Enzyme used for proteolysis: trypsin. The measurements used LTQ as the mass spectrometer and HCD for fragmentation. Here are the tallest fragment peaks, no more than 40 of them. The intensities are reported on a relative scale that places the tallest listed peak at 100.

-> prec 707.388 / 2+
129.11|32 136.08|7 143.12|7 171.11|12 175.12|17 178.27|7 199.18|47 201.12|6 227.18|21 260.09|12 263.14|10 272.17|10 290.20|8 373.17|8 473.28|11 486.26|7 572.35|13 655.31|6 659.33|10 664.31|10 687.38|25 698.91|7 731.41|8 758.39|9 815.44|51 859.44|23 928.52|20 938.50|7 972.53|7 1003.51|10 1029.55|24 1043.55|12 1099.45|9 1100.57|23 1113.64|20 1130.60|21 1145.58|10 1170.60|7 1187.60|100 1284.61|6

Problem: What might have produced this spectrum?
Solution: LLSGDIQDVNALR (99%)

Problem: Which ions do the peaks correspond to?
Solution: 175.12 (y1); 199.18 (a2); 201.12 (internal LS); 227.18 (b2); 260.09 (internal SGD); 373.17 (internal LSGD); 473.28 (y4); 486.26 (b5); 572.35 (y5); 687.38 (y6); 815.44 (y7); 928.52 (y8); 1043.55 (y9); 1100.57 (y10); 1187.60 (y11)
Probably co-isolated: VALTGLTVAEHFR/2 at m/z 707.40, with 171.11 (b2); 659.33 (y5); 758.39 (y6); 859.44 (y7); 972.53 (y8); 1029.55 (y9); 1130.60 (y10)